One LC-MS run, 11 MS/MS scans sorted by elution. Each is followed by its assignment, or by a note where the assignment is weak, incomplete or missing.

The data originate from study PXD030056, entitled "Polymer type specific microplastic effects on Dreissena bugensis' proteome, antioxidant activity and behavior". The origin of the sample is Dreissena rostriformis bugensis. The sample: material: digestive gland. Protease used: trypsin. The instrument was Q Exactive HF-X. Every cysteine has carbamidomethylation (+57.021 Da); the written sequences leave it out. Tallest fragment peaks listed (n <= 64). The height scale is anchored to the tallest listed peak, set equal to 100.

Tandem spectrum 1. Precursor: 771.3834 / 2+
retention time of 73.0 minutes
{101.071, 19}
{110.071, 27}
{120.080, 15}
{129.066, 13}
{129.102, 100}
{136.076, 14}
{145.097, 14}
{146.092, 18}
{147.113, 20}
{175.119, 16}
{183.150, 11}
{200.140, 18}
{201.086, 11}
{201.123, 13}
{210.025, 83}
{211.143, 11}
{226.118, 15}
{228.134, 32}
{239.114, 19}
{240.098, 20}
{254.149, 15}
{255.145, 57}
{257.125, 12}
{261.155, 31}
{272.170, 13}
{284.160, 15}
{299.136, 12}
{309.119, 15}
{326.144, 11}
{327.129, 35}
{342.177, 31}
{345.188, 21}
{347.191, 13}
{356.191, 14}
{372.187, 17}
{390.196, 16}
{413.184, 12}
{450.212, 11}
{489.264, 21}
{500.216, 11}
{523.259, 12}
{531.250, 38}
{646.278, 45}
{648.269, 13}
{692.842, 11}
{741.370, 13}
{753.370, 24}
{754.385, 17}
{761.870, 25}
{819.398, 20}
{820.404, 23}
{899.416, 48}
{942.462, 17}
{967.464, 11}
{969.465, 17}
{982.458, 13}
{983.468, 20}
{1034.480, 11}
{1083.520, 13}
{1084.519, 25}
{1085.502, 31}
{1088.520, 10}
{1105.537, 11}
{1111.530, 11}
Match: QQSLTYGCIVENK selected as M+2 - 99%
Elemental formula: C65H106N18O23S
Residues whose order the peaks leave open: S3-L4, G7-I9
Fragment matches: a1 101.07, y1-H2O 129.10, imm. Y 136.08, y1 147.11, b2-H2O 239.11, b2-NH3 240.10, b2 257.13, y2 261.16, b3-H2O 326.14, b3-NH3 327.13, y3-H2O 372.19, y3 390.20, y4 489.26, parent-NH3++ 761.87, y7 819.40, y7 M+1 820.40, y8 982.46, y8 M+1 983.47, y9 1083.52, y9 M+1 1084.52

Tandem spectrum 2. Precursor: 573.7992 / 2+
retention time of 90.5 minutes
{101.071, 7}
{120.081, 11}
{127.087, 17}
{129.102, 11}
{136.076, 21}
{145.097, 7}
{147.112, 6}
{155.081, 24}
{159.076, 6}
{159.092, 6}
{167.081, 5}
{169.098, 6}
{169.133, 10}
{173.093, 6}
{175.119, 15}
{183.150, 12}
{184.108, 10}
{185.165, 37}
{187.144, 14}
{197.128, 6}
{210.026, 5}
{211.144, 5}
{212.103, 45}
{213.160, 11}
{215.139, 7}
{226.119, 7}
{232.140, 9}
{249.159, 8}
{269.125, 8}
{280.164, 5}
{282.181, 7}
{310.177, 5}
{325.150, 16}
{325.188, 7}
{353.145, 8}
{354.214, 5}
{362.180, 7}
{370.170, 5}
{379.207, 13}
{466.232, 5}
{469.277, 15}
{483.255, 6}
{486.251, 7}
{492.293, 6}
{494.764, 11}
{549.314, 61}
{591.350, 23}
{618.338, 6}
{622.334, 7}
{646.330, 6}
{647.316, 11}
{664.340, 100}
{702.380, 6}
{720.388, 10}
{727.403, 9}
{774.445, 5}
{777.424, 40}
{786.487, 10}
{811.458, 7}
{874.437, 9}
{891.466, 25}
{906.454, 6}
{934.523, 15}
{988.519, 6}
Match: TGPNLN[Deamidated]GIFGR - 99%
Elemental formula: C50H79N15O16
Residues whose order the peaks leave open: T1-G2
Fragment matches: imm. F 120.08, internal-GP-CO 127.09, internal-GP 155.08, b2 159.08, y1 175.12, internal-PN-CO 184.11, internal-PN 212.10, y2 232.14, internal-GPN 269.13, internal-PNL 325.19, b4-NH3 353.15, y3-NH3 362.18, b4 370.17, y3 379.21, b5-NH3 466.23, b5 483.26, y9-NH3++ 486.25, y4 492.29, y9++ 494.76, y5 549.31, y6-NH3 647.32, y6 664.34, y7 777.42, y8-NH3 874.44, y8 891.47, y9 988.52

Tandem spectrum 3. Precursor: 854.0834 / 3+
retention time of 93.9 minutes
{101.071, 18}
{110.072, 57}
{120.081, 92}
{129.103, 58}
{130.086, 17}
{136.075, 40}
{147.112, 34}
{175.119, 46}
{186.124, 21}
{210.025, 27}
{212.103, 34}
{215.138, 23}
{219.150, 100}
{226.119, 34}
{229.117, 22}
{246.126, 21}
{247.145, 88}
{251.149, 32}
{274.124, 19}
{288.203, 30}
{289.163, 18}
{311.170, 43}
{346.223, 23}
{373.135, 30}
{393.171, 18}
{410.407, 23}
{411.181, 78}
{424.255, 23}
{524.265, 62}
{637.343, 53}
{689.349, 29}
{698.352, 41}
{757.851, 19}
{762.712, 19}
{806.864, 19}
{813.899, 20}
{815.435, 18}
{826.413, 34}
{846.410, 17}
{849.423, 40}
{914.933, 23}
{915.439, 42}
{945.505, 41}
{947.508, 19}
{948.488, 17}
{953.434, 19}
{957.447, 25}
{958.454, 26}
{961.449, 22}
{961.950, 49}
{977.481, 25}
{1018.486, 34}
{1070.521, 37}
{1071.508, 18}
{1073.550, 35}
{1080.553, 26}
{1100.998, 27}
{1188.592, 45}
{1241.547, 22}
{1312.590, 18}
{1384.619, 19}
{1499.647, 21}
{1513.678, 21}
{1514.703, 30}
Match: CLHLLPN[Deamidated]VIDAAGNEDHNSAELR selected as M+1 - 85%
Elemental formula: C107H171N33O38S
Residues whose order the peaks leave open: C1-L2, P6-N7, I9-A11, G13-D16, N18-E21
Fragment matches: imm. H 110.07, y1 175.12, a2 246.13, b2 274.12, y2 288.20, b3-H2O 393.17, b3 411.18, b4 524.27, b5 637.34, y6 689.35, y21+++ 762.71, y7 826.41, b7 849.42, b8 948.49, y18-NH3++ 953.43, y18++ 961.95, y19++ 1018.49, y11 1241.55, y12 1312.59

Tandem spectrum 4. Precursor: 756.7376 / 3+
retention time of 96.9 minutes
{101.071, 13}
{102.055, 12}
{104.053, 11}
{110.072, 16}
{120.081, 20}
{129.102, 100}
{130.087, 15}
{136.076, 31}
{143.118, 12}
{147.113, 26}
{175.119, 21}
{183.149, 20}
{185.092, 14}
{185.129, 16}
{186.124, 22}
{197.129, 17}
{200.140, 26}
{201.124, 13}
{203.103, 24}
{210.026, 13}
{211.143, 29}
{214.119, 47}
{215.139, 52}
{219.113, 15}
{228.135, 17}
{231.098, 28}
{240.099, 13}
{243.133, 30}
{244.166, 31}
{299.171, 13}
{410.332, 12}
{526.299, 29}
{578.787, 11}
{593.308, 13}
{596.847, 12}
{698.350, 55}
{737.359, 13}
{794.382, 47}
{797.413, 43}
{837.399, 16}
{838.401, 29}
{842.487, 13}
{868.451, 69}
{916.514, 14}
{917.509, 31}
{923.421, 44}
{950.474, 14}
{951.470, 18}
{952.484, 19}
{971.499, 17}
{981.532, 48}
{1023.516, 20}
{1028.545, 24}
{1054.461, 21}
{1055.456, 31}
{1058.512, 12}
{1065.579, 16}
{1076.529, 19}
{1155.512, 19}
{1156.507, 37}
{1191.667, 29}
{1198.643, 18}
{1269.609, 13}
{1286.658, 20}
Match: IKEGSIMDTTPLIAVGDHIEK selected as M+1 - 90%
Elemental formula: C99H167N25O33S
Residues whose order the peaks leave open: I1-T10, P11-L12, G16-D17, H18-E20
Fragment matches: imm. E 102.06, imm. M 104.05, imm. H 110.07, y1-H2O 129.10, y1-NH3 130.09, y1 147.11, internal-AVG 228.14, y4 526.30, b11-NH3++ 578.79, y6 698.35, y7 797.41, y8 868.45, y9 981.53, b10-H2O 1058.51, b10 1076.53, y11 1191.67, b12 1286.66

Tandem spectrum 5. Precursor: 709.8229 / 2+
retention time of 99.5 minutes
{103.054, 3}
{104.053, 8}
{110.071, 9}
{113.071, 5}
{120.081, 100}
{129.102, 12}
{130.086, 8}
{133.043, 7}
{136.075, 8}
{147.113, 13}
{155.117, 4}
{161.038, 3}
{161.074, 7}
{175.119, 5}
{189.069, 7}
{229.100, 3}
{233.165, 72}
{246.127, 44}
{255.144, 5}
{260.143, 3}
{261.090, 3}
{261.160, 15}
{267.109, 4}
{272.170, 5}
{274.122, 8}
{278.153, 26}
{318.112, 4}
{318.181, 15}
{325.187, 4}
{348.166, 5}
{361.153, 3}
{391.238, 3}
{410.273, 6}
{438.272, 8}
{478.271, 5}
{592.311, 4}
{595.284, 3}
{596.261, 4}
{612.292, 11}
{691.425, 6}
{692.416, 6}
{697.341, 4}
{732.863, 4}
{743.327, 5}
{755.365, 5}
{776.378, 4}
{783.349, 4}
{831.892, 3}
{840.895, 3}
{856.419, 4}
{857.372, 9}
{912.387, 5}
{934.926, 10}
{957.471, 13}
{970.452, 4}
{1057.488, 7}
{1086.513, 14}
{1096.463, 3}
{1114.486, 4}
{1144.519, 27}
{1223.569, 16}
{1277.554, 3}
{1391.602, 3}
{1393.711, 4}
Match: CISSLNFCNFR selected as M+1 - 98%
Elemental formula: C60H92N18O18S2
Residues whose order the peaks leave open: C1-I2, C8-N9
Fragment matches: imm. F 120.08, a1 133.04, y1 175.12, a2 246.13, b2 274.12, b3 361.15, y4 596.26, y5 743.33, y6 857.37, y7 970.45, y8 1057.49, b9 1096.46, y9 1144.52

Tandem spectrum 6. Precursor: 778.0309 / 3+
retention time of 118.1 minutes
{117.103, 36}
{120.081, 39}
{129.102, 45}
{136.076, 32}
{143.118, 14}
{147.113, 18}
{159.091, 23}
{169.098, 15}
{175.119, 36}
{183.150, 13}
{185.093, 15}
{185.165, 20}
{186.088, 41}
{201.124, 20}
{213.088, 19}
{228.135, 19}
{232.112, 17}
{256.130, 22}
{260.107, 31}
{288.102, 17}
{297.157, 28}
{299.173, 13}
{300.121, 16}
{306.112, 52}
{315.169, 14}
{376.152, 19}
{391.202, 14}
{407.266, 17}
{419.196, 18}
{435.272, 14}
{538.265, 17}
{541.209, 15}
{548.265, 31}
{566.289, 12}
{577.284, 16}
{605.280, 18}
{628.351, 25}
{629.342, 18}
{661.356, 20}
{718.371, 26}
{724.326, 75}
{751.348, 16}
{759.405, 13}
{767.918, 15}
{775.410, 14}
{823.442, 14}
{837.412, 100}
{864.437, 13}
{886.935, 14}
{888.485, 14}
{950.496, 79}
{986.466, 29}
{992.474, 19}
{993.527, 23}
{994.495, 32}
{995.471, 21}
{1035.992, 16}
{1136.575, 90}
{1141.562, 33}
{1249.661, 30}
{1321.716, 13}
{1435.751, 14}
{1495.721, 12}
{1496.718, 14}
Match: VCSPDYLGMDKNEAVEDFLK selected as M+2 - 80%
Fragment matches: imm. F 120.08, y1-H2O 129.10, imm. Y 136.08, y1 147.11, a2 232.11, b2 260.11, y3 407.27, b5-H2O 541.21, y8 950.50, y17++ 992.47, y18++ 1035.99, y13 1495.72, y13 M+1 1496.72

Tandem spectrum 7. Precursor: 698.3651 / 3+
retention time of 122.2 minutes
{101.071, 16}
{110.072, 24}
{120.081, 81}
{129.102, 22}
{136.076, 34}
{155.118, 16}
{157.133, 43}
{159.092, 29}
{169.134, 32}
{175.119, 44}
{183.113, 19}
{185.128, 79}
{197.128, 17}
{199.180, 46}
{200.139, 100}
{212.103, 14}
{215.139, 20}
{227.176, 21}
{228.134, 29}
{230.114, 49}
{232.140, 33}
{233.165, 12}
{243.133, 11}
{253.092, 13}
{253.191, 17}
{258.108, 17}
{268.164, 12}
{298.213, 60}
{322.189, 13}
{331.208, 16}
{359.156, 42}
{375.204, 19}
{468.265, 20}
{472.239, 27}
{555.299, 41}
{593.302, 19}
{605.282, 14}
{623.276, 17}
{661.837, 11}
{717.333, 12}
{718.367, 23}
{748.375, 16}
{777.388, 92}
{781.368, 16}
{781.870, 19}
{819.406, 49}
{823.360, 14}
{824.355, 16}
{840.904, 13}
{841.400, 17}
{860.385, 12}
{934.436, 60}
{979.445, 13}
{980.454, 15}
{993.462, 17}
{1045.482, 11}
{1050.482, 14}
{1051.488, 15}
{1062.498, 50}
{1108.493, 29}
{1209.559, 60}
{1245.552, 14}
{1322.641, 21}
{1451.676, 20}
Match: LAIITQELFQDTYSHVGR selected as M+2 - 90%; else LAIITQ[Deamidated]ELFQDTYSHVGR selected as M+1 - 10%
Either deamidation, or the instrument picked a heavier isotope.
Elemental formula: C94H147N25O29
Residues whose order the peaks leave open: L1-A2, T5-Q6
Fragment matches (top candidate): imm. Q 101.07, imm. H 110.07, imm. F 120.08, imm. Y 136.08, a2 157.13, y1 175.12, b2 185.13, internal-IT-H2O 197.13, internal-II-CO 199.18, internal-TQ-H2O 212.10, internal-IT 215.14, internal-II 227.18, internal-TQ 230.11, y2 232.14, internal-EL 243.13, internal-QE 258.11, b3 298.21, y3 331.21, internal-TQE 359.16, y4 468.27, internal-ITQE 472.24, y5 555.30, y10++ 605.28, y11++ 661.84, y12-H2O++ 717.33, y6 718.37, y13-H2O++ 781.37, y13-NH3++ 781.87, y7 819.41, y14++ 840.90, y14++ M+1 841.40, y8 934.44, y9-NH3 1045.48, y9 1062.50, y10 1209.56, y11 1322.64, y12 1451.68

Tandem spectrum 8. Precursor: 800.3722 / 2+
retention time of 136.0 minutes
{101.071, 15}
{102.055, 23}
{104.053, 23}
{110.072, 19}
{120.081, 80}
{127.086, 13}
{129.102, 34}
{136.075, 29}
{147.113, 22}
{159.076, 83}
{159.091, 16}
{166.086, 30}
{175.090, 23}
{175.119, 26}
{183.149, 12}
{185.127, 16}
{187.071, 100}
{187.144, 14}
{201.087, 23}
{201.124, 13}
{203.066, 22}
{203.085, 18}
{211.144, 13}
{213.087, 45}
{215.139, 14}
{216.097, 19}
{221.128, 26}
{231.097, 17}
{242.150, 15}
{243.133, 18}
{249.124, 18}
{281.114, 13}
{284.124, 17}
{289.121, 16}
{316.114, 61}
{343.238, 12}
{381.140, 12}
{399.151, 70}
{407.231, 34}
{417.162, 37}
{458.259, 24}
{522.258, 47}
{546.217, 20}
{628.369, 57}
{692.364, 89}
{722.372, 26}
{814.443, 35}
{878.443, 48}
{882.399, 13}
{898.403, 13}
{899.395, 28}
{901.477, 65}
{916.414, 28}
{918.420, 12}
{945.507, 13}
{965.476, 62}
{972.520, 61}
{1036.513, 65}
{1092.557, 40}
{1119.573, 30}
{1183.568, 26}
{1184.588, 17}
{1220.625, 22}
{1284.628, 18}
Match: unknown

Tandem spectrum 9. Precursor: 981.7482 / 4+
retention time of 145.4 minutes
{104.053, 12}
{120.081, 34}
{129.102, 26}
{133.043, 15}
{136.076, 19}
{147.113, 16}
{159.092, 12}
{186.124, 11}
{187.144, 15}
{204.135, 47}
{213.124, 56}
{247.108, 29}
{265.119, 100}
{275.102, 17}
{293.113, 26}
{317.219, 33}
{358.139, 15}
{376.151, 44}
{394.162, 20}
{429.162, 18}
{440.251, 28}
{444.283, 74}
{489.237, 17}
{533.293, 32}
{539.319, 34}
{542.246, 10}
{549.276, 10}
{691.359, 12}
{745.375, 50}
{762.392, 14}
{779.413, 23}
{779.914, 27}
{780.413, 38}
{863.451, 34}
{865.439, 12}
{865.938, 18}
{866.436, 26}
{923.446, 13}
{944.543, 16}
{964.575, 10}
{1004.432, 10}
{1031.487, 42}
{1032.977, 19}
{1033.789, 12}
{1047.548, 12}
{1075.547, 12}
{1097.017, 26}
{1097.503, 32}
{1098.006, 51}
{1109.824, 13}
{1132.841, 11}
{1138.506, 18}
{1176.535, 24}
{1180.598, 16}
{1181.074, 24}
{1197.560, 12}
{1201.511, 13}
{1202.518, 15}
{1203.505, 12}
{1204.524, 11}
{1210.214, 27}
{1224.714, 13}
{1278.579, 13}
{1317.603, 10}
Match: AAIPNHVIQMLNNFPSNLHPM[Oxidation]SQFSAAITALNTESK selected as M+1 - 15%; else AAIPNHVIQM[Oxidation]LNNFPSNLHPMSQFSAAITALNTESK selected as M+1 - 15%
Same sequence; the site is what is uncertain.
Fragment matches (top candidate): imm. M 104.05, imm. F 120.08, y1-H2O 129.10, y1 147.11, y6 691.36, y7-NH3 745.38, y7 762.39, y8 863.45, b16-H2O++ 865.44, b16-NH3++ 865.94, b16-NH3++ M+1 866.44, b9 944.54, y10 1047.55, y22++ 1180.60

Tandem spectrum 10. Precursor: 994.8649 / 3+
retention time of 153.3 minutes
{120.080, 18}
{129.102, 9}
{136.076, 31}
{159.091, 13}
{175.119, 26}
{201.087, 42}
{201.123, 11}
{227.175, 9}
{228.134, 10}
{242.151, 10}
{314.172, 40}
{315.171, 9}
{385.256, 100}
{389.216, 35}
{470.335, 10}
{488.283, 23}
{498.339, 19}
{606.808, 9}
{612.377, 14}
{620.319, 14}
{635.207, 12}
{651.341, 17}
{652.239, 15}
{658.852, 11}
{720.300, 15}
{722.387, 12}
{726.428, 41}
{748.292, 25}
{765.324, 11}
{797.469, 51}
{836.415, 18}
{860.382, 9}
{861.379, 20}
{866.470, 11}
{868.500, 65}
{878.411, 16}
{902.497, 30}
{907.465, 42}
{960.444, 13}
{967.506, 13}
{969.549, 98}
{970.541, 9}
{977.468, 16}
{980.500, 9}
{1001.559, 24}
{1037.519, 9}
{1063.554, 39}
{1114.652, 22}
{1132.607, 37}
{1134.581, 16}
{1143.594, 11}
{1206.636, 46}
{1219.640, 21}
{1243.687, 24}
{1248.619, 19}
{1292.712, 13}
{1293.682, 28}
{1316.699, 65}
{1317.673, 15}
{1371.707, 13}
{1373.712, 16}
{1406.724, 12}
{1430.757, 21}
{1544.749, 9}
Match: EAIISATALTHALVDNLNAGVANAYVNQK selected as M+1 - 85%
Elemental formula: C130H213N37O43
Residues whose order the peaks leave open: E1-A2, I4-L13, V14-L17, G20-V21, N27-K29
Fragment matches: y1-H2O 129.10, imm. Y 136.08, b2 201.09, internal-AGV 228.13, b3 314.17, y3 389.22, y4 488.28, y5 651.34, y6 722.39, y7 836.42, y8 907.47, y10 1063.55, y11 1134.58, y12 1248.62, b13 1292.71

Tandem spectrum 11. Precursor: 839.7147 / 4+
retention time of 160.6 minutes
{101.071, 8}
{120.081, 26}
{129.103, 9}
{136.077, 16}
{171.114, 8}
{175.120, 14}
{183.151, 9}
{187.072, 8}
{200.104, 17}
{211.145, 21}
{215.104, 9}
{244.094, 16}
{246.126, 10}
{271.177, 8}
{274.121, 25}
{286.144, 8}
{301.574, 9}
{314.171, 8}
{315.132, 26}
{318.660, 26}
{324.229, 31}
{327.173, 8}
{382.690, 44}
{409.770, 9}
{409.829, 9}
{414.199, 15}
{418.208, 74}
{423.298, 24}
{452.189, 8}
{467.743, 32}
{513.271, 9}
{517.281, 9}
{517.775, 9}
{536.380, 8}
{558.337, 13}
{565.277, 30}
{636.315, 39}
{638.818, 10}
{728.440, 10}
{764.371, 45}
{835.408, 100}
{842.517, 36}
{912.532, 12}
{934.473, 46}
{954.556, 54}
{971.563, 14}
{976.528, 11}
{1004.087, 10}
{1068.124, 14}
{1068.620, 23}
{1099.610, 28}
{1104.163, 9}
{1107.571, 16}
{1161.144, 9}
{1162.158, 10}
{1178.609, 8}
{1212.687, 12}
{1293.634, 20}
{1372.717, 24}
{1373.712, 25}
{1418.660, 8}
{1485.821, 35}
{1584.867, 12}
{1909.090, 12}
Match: HNAELAQAVVDAGAVPLLVLCIQEPELSLKR selected as M+2 - 99%
Elemental formula: C148H249N41O45S
Residues whose order the peaks leave open: H1-E4, D11-A12, P16-L18, P25-K30
Fragment matches: imm. Q 101.07, internal-AV 171.11, y1 175.12, internal-PL-CO 183.15, internal-DA 187.07, internal-AQ 200.10, internal-PL 211.15, internal-VD 215.10, internal-DAG 244.09, internal-LC-CO 246.13, internal-LC 274.12, internal-AEL 314.17, internal-NAE 315.13, b6++ 318.66, internal-PLL 324.23, b7++ 382.69, b8++ 418.21, internal-VPLL 423.30, b4 452.19, b9++ 467.74, b10++ 517.28, internal-PLLVL 536.38, b5 565.28, b6 636.32, b13++ 638.82, y6-NH3 728.44, b7 764.37, b8 835.41, y7 842.52, b9 934.47, y16++ 954.56, y8 971.56, y17++ 1004.09, y19++ 1068.12, y19++ M+1 1068.62, y9 1099.61, y21++ 1161.14, y10 1212.69, y11 1372.72, y11 M+1 1373.71, y12 1485.82, y13 1584.87